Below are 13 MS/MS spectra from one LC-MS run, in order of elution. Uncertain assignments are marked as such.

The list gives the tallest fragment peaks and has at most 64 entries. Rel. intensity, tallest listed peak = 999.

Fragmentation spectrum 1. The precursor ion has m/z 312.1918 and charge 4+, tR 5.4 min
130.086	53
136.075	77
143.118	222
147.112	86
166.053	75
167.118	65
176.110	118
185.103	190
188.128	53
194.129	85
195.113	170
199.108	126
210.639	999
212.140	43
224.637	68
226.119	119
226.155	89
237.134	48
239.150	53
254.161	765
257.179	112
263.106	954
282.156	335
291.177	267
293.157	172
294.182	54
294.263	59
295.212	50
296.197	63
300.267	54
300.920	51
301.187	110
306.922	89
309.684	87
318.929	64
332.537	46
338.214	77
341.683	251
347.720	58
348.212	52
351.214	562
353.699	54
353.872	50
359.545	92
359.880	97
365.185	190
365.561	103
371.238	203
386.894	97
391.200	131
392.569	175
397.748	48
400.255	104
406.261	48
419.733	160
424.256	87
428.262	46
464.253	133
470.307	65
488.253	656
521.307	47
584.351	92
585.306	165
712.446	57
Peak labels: no ion series assigned
Candidate: none found

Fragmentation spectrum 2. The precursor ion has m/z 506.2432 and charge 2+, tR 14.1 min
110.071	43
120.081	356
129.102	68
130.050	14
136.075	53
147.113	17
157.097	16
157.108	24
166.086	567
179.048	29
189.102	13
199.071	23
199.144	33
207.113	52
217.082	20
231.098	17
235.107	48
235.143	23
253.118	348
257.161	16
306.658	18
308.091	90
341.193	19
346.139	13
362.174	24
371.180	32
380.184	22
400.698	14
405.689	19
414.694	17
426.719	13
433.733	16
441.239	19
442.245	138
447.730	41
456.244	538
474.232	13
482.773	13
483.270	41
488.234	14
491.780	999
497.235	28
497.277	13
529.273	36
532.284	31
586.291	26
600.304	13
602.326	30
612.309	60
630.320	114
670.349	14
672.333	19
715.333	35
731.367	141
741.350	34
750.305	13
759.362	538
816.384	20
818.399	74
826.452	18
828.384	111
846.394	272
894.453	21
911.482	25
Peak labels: 166.086 y1+, 253.118 y2+, 341.193 b3+, 442.245 b4+, 529.273 b5+, 630.320 b6+, 759.362 b7+, 380.184 b7++, 846.394 b8+, 235.107 y2-H2O+, 405.689 y7-NH3++, 612.309 b6-H2O+, 306.658 b6-H2O++, 741.350 b7-H2O+, 371.180 b7-H2O++, 828.384 b8-H2O+, 414.694 b8-H2O++, 157.097 a2+, 602.326 a6+, 731.367 a7+, 818.399 a8+, 497.235 precursor-H2O++, 199.071 int. ES-H2O, 217.082 int. ES, 231.098 int. TE, 672.333 int. PRTSTE, 120.081 immonium F
Candidate: SPRTSTESF (90%)

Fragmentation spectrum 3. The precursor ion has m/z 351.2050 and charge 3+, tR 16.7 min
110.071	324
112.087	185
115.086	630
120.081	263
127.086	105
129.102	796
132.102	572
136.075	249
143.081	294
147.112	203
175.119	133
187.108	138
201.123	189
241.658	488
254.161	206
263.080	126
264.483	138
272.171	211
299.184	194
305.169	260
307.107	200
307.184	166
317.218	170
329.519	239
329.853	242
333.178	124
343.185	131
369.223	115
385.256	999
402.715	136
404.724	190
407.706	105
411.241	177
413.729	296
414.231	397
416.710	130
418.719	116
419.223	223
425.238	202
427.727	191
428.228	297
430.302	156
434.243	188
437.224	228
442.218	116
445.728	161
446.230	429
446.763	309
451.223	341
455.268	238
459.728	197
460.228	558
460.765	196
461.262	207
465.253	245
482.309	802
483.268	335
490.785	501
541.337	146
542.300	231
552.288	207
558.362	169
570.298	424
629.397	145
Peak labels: 132.102 y1+, 385.256 y3+, 482.309 y4+, 241.658 y4++, 455.268 y8++, 490.785 y9++, 143.081 b2+, 570.298 b6+, 552.288 b6-H2O+, 115.086 a2+, 542.300 a6+, 428.228 int. AAER, 112.087 immonium R-NH3
Candidate: AAAAERPPRL (75%) / APRTGSIRPP (5%) / anything else (20%)
Different peptides fit this precursor.

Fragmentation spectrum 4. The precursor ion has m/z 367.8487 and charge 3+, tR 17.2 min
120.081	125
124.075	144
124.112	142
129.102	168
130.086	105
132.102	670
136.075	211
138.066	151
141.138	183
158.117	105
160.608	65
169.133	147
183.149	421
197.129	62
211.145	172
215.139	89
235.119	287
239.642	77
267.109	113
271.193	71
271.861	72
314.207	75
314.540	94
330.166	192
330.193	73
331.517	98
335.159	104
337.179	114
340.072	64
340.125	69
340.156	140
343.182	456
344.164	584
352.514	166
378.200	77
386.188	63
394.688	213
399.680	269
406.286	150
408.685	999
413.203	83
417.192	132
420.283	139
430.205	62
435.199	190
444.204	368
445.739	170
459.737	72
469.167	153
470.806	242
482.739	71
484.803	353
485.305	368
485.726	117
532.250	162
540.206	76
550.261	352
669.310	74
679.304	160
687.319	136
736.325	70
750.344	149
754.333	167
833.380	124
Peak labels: no ion series assigned
Candidate: no confident match

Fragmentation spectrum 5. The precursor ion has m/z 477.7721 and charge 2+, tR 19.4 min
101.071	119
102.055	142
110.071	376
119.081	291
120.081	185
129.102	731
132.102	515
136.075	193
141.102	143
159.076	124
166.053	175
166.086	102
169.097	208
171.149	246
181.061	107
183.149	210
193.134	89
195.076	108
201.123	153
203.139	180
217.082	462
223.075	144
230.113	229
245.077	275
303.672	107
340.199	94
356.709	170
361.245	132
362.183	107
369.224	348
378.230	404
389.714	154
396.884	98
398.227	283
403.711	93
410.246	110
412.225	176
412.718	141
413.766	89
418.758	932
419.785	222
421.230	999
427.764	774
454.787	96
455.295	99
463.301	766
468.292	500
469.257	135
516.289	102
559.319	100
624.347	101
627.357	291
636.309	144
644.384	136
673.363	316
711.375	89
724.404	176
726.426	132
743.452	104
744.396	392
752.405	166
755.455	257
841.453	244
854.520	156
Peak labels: 132.102 y1+, 559.319 y5+, 673.363 y6+, 744.396 y7+, 841.453 y8+, 421.230 y8++, 412.225 b8++, 412.718 y8-NH3++, 193.134 b2-H2O+, 403.711 b8-NH3++, 183.149 a2+, 469.257 precursor-NH3++
Candidate: IPANSSRPL (90%)

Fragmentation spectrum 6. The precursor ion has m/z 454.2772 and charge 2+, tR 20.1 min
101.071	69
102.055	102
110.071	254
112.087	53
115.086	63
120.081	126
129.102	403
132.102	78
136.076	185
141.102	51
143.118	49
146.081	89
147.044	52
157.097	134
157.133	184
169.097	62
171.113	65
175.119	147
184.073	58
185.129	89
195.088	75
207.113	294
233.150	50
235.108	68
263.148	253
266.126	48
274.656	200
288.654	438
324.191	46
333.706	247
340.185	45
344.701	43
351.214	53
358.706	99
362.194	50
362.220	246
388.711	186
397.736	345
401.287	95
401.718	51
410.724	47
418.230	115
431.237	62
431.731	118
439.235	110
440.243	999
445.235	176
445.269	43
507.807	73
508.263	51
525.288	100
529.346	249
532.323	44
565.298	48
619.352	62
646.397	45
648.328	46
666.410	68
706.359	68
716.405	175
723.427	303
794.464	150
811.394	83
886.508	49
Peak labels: 175.119 y1+, 401.287 y3+, 529.346 y4+, 666.410 y5+, 333.706 y5++, 723.427 y6+, 362.220 y6++, 794.464 y7+, 397.736 y7++, 185.129 b2+, 716.405 b7-NH3+, 358.706 b7-NH3++, 157.133 a2+, 445.269 precursor-H2O++, 266.126 int. AGH, 101.071 immonium Q, 110.071 immonium H, 112.087 immonium R-NH3
Candidate: LAGHQLIR (98%)

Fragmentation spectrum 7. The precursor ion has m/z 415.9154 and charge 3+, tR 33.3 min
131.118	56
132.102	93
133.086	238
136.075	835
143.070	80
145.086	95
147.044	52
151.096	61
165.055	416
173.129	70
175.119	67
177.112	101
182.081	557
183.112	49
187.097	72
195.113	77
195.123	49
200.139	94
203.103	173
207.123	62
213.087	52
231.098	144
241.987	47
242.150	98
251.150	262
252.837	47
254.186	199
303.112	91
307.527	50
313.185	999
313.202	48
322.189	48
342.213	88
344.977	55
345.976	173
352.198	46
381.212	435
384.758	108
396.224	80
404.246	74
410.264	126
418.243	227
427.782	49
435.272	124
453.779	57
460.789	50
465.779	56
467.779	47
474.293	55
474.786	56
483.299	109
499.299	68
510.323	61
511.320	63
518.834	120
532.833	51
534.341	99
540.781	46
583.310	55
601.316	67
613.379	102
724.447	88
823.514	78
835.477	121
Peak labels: no ion series assigned
Candidate: none found

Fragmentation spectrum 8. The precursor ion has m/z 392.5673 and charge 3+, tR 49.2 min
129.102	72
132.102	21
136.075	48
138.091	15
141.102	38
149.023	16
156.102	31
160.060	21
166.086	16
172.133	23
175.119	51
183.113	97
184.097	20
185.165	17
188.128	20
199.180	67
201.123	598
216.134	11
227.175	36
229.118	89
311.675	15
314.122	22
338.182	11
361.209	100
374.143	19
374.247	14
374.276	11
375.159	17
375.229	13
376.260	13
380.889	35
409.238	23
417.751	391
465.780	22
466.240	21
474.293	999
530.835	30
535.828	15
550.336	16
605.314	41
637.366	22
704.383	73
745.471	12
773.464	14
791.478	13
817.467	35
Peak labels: 175.119 y1+, 338.182 y2+, 466.240 y3+, 311.675 y4++, 361.209 y5++, 417.751 y6++, 474.293 y7++, 530.835 y8++, 229.118 b2+, 605.314 y4-NH3+, 704.383 y5-NH3+, 817.467 y6-NH3+, 409.238 y6-NH3++, 465.780 y7-NH3++, 201.123 a2+, 199.180 int. LL-CO, 227.175 int. LL, 136.075 immonium Y
Candidate: DLLLVRQYR (99%)

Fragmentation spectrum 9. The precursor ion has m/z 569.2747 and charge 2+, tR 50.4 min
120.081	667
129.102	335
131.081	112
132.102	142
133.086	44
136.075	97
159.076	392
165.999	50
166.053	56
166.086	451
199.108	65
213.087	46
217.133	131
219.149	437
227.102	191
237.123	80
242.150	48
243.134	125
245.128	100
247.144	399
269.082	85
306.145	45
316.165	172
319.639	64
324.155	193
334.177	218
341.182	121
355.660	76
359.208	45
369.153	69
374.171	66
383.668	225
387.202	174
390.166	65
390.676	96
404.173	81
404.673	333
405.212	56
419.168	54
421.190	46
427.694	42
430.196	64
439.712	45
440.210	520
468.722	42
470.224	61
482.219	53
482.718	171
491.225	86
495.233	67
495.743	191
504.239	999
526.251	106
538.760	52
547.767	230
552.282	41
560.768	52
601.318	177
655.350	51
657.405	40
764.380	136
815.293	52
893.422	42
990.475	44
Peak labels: no ion series assigned
Candidate: no confident match

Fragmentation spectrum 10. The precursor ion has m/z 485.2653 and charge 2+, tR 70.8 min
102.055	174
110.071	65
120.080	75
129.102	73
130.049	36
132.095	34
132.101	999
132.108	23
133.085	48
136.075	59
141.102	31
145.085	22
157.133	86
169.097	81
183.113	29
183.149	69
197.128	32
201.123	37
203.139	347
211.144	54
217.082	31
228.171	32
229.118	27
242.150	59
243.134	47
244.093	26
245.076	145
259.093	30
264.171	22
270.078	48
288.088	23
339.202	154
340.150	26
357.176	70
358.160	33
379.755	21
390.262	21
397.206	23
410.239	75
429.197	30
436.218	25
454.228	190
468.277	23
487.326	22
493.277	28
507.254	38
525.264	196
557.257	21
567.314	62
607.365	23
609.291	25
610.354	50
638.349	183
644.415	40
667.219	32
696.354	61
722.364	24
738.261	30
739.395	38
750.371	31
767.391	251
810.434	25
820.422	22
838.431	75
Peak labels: 132.101 y1+, 203.139 y2+, 169.097 b2+, 410.239 b4+, 525.264 b5+, 638.349 b6+, 767.391 b7+, 838.431 b8+, 264.171 b3-H2O+, 507.254 b5-H2O+, 750.371 b7-NH3+, 820.422 b8-H2O+, 141.102 a2+, 610.354 a6+, 739.395 a7+, 810.434 a8+, 183.149 int. PI-CO, 201.123 int. DL-CO, 211.144 int. PI, 229.118 int. DL, 242.150 int. IQ, 243.134 int. LE, 244.093 int. QD, 339.202 int. PIQ, 340.150 int. DLE-H2O, 357.176 int. IQD, 358.160 int. DLE, 429.197 int. DLEA, 454.228 int. PIQD, 567.314 int. PIQDL, 696.354 int. PIQDLE, 102.055 immonium E
Candidate: APIQDLEAL (70%) / PLQDAELAL (20%)
Different peptides fit this precursor.

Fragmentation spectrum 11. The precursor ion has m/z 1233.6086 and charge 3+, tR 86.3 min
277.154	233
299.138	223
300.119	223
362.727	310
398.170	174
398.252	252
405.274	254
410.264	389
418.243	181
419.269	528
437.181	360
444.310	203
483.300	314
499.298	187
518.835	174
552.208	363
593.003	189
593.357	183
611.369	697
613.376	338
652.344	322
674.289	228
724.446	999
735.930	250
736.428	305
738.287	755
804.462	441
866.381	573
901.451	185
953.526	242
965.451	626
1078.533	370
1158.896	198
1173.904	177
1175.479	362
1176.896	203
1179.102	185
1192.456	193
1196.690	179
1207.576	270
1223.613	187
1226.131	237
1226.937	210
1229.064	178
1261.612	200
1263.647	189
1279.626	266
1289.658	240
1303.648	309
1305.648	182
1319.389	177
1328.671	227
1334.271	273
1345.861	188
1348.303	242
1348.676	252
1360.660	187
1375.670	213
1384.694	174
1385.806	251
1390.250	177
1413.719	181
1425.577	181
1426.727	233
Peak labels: no ion series assigned
Candidate: unidentified

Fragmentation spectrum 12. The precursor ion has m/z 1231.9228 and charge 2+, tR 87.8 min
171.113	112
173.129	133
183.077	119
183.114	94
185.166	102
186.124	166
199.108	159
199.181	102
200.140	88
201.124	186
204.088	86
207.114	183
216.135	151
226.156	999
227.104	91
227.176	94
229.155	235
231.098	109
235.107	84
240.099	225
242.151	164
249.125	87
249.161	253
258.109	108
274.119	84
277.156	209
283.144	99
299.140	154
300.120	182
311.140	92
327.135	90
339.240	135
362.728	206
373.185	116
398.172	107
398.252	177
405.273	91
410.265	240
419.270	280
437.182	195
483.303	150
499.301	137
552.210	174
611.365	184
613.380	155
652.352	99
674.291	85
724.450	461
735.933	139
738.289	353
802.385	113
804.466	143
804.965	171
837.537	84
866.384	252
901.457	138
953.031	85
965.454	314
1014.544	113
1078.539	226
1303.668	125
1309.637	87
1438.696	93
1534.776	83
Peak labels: no ion series assigned
Candidate: no reliable match

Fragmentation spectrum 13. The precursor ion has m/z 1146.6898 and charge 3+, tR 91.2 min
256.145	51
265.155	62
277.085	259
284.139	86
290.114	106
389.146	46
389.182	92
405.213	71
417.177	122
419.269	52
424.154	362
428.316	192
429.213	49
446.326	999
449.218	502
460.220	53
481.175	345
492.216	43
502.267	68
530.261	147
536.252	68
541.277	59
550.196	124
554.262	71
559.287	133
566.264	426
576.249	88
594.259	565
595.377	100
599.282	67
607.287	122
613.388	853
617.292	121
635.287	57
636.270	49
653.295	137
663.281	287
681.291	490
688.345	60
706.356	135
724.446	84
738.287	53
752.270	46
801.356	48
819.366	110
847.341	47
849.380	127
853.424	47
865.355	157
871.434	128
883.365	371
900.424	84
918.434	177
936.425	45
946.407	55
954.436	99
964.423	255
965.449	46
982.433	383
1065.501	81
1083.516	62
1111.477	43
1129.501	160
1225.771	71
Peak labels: no ion series assigned
Candidate: no reliable match

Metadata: The biological material was derived from Homo sapiens. Conditions of this sample: strain: LP-1; material: cell line MHC class I immunopeptides; extract: 50% acetonitrile C18 elution. Take into account that no protease digestion was applied to these peptides. Peptides were fragmented with HCD and the spectra were recorded on Q Exactive.